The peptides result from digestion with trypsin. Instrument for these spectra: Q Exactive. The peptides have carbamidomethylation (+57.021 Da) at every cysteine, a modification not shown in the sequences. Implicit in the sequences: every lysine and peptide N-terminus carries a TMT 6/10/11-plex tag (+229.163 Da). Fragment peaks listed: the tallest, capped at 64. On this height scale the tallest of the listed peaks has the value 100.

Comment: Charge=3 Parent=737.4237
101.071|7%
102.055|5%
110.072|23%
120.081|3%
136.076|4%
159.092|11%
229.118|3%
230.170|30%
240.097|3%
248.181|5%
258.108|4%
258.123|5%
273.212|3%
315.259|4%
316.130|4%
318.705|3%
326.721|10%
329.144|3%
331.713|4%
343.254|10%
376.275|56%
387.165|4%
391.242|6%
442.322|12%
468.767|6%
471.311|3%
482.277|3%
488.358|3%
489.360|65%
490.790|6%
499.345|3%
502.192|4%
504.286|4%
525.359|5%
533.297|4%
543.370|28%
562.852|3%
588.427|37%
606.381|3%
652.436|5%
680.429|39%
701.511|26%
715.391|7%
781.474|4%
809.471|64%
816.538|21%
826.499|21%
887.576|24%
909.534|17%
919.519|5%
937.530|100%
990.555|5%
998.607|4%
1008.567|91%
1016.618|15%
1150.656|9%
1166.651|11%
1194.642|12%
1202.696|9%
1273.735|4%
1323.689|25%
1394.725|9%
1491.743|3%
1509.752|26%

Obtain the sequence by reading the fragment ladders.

The 3+ precursor at m/z 737.4237 corresponds to a neutral mass of 2209.249 Da.

From a start of water plus a proton (19.018), the y ions read from the C-terminal end:
y1 376.275: +357.257 = K(+229.16)
y2 489.360: +113.085 = L/I
y3 588.427: +99.067 = V
y4 701.511: +113.084 = L/I
y5 816.538: +115.027 = D
y6 887.576: +71.038 = A
y7 1016.618: +129.042 = E
y8 1202.696: +186.078 = W
y9 1273.735: +71.039 = A
Delta (MH+ - last y): 936.52 = a gap, not read here

The b series is read from the N-terminus and starts from a proton (1.007):
b1 343.254: +342.247 = L/I with the terminal +229.16
b2 442.322: +99.068 = V
b3 543.370: +101.048 = T
b4 680.429: +137.059 = H
b5 809.471: +129.042 = E
b6 937.530: +128.059 = Q
b7 1008.567: +71.037 = A
b8 1194.642: +186.075 = W
b9 1323.689: +129.047 = E
b10 1394.725: +71.036 = A
b11 1509.752: +115.027 = D

IVTHEQAWEADLVIK, calculated mass 2209.251 Da, is the peptide that was matched. Note that the steps do not separate L from I.

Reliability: 0.99
Interpreted peaks:
- imm. Q, 101.07
- imm. E, 102.06
- imm. H, 110.07
- imm. W, 159.09
- internal-DL, 229.12
- whole tag, 230.17
- internal-EQ-H2O, 240.10
- internal-EQ, 258.11
- internal-AW, 258.12
- a1+, 315.26
- internal-WE, 316.13
- internal-EQA, 329.14
- b4-H2O++, 331.71
- b1+, 343.25
- y1+, 376.28
- internal-AWE, 387.17
- b2+, 442.32
- y2+, 489.36
- internal-WEAD, 502.19
- b3-H2O+, 525.36
- b3+, 543.37
- y3+, 588.43
- a4+, 652.44
- b4+, 680.43
- y4+, 701.51
- a5+, 781.47
- b5+, 809.47
- y5+, 816.54
- y6+, 887.58
- a6+, 909.53
- b6-H2O+, 919.52
- b6+, 937.53
- b7-H2O+, 990.56
- y7-H2O+, 998.61
- b7+, 1008.57
- y7+, 1016.62
- a8+, 1166.65
- b8+, 1194.64
- y8+, 1202.70
- y9+, 1273.74
- b9+, 1323.69
- b10+, 1394.73
- b11-H2O+, 1491.74
- b11+, 1509.75